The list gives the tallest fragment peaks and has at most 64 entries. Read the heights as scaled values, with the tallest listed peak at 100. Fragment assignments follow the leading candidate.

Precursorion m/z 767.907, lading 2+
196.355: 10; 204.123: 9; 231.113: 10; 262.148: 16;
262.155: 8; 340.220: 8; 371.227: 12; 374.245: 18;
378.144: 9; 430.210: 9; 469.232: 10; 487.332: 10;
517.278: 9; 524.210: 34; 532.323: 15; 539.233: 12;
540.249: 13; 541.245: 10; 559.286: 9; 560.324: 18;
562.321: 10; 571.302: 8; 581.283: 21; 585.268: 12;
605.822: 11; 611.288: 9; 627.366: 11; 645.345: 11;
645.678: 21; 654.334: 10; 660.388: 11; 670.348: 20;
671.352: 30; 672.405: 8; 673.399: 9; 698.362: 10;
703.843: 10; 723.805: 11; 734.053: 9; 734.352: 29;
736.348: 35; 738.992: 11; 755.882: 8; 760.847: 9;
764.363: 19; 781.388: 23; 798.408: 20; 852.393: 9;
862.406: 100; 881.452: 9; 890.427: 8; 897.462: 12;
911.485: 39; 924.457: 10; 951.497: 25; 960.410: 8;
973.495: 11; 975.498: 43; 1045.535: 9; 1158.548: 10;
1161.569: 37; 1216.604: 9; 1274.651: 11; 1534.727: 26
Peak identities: 262.148 y2, 524.210 y4, 734.352 y6, 862.406 y7, 975.498 y8, 1161.569 y9, 581.283 y9++, 1274.651 y10, 374.245 b3, 560.324 b4, 673.399 b5, 670.348 y6-CH4SO, 798.408 y7-CH4SO, 532.323 a4
Candidate: FLLWLQPLM[+15.9949]DSR (confidence 0.99)
Theoretical neutral mass: 1533.8014 Da

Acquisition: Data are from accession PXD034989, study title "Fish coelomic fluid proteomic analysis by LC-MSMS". The protein sample was treated with trypsin for digestion. The mass spectrometer used for acquisition was timsTOF Pro.